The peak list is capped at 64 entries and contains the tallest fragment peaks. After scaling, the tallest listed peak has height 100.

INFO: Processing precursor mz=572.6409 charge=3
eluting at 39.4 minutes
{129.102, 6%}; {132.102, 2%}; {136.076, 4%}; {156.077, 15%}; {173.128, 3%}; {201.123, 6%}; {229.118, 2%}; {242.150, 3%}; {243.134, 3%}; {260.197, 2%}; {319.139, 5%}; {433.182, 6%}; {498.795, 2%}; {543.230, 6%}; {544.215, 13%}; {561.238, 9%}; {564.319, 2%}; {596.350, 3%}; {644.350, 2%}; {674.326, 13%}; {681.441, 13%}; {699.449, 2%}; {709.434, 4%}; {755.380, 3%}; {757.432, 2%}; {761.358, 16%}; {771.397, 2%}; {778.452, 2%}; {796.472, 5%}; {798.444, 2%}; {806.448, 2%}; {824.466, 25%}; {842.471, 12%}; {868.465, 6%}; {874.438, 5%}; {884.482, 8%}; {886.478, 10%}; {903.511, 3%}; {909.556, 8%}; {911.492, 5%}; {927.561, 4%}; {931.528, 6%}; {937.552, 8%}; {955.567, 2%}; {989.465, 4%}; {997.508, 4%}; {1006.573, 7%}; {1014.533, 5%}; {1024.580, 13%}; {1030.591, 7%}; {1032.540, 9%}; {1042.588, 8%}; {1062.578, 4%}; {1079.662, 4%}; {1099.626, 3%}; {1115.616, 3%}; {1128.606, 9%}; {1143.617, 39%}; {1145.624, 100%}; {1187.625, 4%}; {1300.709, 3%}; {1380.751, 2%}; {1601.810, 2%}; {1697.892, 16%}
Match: ESKRLIDLSIQNYH (99%)
Modifications: none
Chemical formula: C75H122N22O24
Monoisotopic mass: 1714.9002 Da
Cleavages seen: 8 of 13
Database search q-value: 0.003
Source protein: Apolipoprotein B-100 (APOB, P04114)
Protein positions: 4516-4529
Protein's organism: Homo sapiens
Observed mass: 1714.901 Da
Peak identities:
b7-H2O: 824.466
y6: 761.358
y1: 156.077
b9-H2O: 1024.580
y5: 674.326
y4-NH3: 544.215
b7: 842.471
y4: 561.238
b9: 1042.588
b8-H2O: 937.552
y3: 433.182
y4-H2O: 543.230
y7: 874.438
y2: 319.139
y8: 989.465
immonium Y: 136.076
b6-H2O: 709.434
b5-H2O: 596.350
b12-NH3: 1380.751
Further peaks fit a co-eluting peptide: RPFDKLEQL/2 at m/z 573.32, with y1 132.102, b5 644.350, b6 757.432, b7 886.478, b8 1014.533

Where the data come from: The sample was taken from Homo sapiens. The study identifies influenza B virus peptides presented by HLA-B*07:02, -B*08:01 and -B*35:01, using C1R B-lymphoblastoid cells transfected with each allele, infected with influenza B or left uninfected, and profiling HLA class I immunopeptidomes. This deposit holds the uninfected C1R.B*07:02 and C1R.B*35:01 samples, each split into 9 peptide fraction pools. Conditions of this sample: strain: C1R.B*07:02; material: B-lymphoblastoid cells; genotype: transfected with HLA-B*07:02; treatment: uninfected; extract: HLA class I peptides immunopurified with W6/32 antibody; fraction: pool 8. The peptides were analyzed without enzymatic digestion. Analysis was carried out on Q Exactive.